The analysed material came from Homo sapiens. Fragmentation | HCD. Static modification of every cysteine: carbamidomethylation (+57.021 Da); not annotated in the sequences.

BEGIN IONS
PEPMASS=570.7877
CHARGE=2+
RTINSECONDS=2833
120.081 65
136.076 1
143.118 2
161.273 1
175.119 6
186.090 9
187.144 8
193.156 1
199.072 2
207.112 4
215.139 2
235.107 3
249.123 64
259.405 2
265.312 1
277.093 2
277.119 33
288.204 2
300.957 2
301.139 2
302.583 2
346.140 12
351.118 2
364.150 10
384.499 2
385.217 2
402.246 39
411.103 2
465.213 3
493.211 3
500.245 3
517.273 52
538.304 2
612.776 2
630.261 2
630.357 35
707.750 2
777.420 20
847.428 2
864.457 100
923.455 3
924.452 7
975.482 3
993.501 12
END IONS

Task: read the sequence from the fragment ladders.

For precursor m/z 570.7877 and charge 2+: neutral mass 1139.561 Da.

y ladder, starting at 19.018 for water plus a proton, read from the C-terminus:
y1 175.119: +156.101 = R
y2 288.204: +113.085 = L/I
y3 402.246: +114.042 = N
y4 517.273: +115.027 = tentatively D
y5 630.357: +113.084 = L/I
y6 777.420: +147.063 = F
y7 864.457: +87.037 = S
y8 993.501: +129.044 = E
From the end of the y ladder to the whole peptide (MH+): 147.07 = F

b series, reading in from the N-terminus, initial value a proton (1.007):
b2 277.119: +276.112 = perhaps E + F (order unknown)
b3 364.150: +87.031 = S

These steps get as far as FESFL<115.027>NLR, leaving the gaps open. Each L may be isoleucine.

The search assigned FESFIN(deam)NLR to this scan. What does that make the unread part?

115.027 Da is N(deam), whose residues add up to 115.027.
Whole peptide: calculated 1139.561 Da, measured 1139.561.

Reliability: very strong
Marked peaks:
ion	m/z
y1 +R	175.119
y2 +L	288.204
y3 +N	402.246
y4 +N(deam)	517.273
y5 +I	630.357
y6 +F	777.420
y7 +S	864.457
y8 +E	993.501
b2 +FE	277.119
b3 +S	364.150
y3-NH3	385.217
y4-NH3	500.245
y7-NH3	847.428
y8-H2O	975.482
b3-H2O	346.140
b4-H2O	493.211
a2	249.123
int SF-CO	207.112
int SF	235.107
Imm-F	120.081